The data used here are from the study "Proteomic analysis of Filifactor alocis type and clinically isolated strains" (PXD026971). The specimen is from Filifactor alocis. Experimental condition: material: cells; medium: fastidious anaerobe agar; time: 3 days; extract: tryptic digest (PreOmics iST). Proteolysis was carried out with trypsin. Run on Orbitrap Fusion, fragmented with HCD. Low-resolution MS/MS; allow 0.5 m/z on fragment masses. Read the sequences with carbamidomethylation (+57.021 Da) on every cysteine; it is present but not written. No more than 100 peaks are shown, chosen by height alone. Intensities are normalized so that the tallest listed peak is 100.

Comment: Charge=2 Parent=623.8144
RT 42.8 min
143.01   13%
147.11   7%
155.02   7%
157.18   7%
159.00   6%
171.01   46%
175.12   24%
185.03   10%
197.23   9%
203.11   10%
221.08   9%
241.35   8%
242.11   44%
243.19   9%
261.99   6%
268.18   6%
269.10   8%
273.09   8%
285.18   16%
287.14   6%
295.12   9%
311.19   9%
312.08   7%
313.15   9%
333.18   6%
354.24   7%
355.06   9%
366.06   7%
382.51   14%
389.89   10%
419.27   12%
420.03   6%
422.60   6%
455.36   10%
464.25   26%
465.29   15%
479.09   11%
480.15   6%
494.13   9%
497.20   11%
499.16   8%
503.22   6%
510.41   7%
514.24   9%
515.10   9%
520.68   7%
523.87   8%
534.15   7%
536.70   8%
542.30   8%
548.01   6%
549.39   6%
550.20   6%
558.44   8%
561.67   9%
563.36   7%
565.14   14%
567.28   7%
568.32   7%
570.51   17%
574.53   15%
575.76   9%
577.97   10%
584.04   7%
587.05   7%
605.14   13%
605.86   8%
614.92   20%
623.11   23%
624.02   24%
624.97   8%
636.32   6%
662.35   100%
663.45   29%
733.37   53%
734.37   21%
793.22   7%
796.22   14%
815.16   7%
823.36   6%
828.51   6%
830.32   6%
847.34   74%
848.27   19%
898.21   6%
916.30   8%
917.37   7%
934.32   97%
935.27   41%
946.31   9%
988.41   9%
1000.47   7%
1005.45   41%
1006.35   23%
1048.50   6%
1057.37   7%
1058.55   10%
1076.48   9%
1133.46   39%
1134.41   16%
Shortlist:
1) IGAASNAGGEMLR: 0.99
Modified residues: none
Molecular formula: C50H87N17O18S
Theoretical neutral mass: 1245.6136 Da
Precursor mass error: +0.5 ppm
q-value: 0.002
Protein: N-acetyl-gamma-glutamyl-phosphate reductase (argC, D6GTX7)
Residues: 7-19
Peak identities: 143.01 = a2, 171.01 = b2, 175.12 = y1, 242.11 = b3, 285.18 = a4, 295.12 = b4-H2O, 313.15 = b4, 419.27 = y3, 497.20 = b6-NH3, 503.22 = y10 2+, 514.24 = b6, 568.32 = b7-NH3, 605.14 = y5, 614.92 = parent-H2O 2+, 662.35 = y6, 663.45 = y6 13C, 733.37 = y7, 734.37 = y7 13C, 830.32 = y8-NH3, 847.34 = y8, 848.27 = y8 13C, 916.30 = y9-H2O, 934.32 = y9, 935.27 = y9 13C, 988.41 = y10-NH3, 1005.45 = y10, 1006.35 = y10 13C, 1076.48 = y11, 1133.46 = y12, 1134.41 = y12 13C